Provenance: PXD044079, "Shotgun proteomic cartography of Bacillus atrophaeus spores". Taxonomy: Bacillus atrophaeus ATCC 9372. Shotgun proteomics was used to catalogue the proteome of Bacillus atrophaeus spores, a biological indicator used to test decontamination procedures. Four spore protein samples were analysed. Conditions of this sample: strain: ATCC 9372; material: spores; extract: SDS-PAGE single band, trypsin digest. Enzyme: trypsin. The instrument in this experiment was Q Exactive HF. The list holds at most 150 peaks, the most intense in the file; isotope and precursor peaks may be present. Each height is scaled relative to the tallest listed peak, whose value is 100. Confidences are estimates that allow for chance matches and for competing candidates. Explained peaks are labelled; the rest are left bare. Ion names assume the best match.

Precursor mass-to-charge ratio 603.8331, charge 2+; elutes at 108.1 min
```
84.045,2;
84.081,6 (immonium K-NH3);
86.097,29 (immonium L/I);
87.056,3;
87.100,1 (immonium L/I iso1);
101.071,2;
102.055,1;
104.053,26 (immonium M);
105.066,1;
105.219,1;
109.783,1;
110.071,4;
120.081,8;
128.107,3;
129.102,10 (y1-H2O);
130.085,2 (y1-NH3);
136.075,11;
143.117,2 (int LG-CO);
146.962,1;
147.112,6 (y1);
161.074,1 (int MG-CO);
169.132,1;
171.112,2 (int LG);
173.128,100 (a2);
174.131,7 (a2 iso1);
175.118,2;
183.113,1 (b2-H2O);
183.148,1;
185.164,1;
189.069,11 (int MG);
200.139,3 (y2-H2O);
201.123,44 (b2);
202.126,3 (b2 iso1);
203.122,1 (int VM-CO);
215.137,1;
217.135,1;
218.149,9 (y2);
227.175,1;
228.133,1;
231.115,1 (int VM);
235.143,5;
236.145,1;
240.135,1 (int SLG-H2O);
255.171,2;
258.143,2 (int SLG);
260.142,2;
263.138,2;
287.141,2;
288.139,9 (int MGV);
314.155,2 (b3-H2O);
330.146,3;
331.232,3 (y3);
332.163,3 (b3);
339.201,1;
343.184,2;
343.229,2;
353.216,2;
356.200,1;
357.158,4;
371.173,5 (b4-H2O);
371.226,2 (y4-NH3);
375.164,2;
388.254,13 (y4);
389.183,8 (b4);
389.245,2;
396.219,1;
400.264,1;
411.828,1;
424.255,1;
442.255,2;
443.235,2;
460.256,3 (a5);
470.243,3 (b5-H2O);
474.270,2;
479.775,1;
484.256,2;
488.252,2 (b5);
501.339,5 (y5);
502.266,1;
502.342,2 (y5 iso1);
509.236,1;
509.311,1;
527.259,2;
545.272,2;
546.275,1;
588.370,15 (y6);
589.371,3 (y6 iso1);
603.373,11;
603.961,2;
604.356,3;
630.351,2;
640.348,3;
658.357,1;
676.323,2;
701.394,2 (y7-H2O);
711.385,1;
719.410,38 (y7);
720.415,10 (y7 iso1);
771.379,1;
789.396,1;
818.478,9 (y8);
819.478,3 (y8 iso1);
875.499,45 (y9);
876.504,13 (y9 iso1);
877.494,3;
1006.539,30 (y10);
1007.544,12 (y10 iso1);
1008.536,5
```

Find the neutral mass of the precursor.
From (m/z − 1.00728) × 2 we get 1205.652 Da.

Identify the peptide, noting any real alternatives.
{"SIMGVMSLGIAK": "confident, 99%"}

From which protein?
Phosphocarrier protein HPr (BATR1942_04715, A0ABM5LVP2), residues 46 to 57.

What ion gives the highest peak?
For m/z 173.128, the assignment is a2: the first 2 residues (SI), charge 1+, minus CO.

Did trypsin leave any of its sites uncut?
Missed cleavages: none.

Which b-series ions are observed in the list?
b2, b3, b4 and b5.